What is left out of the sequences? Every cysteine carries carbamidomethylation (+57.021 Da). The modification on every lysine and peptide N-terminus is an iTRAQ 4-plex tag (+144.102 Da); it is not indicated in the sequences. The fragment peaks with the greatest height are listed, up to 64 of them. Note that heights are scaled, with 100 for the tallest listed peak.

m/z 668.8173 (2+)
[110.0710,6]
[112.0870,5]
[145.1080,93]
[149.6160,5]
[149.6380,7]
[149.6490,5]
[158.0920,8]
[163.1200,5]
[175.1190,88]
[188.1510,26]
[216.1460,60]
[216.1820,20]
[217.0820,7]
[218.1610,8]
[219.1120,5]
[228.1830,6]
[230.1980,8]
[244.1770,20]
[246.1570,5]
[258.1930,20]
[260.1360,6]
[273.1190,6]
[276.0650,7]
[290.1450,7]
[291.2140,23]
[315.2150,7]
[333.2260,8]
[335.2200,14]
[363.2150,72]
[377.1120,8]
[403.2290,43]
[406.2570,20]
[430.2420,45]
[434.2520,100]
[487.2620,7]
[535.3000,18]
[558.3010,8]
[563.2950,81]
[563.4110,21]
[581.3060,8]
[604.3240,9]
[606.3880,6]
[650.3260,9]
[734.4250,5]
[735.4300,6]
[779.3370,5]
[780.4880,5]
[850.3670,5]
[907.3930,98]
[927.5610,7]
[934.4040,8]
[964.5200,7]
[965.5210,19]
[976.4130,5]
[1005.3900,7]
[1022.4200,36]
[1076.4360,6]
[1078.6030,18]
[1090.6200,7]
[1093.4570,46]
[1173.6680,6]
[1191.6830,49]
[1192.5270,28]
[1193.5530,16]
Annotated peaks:
907.3930: y8
145.1080: tag ion
175.1190: y1
1093.4570: y10
430.2420: b3
403.2290: y3
1022.4200: y9
244.1770: b1
216.1820: a1
158.0920: y1-NH3
934.4040: b8
558.3010: b5
377.1120: internal TCD
315.2150: b2
290.1450: y2
1005.3900: y9-NH3
487.2620: b4
273.1190: y2-NH3
1076.4360: y10-NH3
850.3670: y7
779.3370: y6
112.0870: immonium R-NH3
Match: VAN[Deamidated]GATCDLDR (prob. 99%)
PTMs: deamidation on N3; Elemental formula: C50[13C]3H89N16[15N]O21S; Precursor error: -0.8 ppm; Intensity explained: 43%; Bond coverage: 8 of 10; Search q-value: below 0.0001; Protein match: Disintegrin and metalloproteinase domain-containing protein 32 (Adam32, Q8K410); Residues: 602-612; Taxon: Mus musculus; Precursor neutral mass: 1335.620 Da

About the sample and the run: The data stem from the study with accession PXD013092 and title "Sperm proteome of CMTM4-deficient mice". Sample from Mus musculus. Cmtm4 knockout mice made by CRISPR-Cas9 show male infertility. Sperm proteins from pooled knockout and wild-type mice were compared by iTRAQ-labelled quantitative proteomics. Experimental condition: material: sperm; itraq mix: Cmtm4 knockout and wild type. Peptides were generated by digestion with trypsin. Note that the instrument was Q Exactive.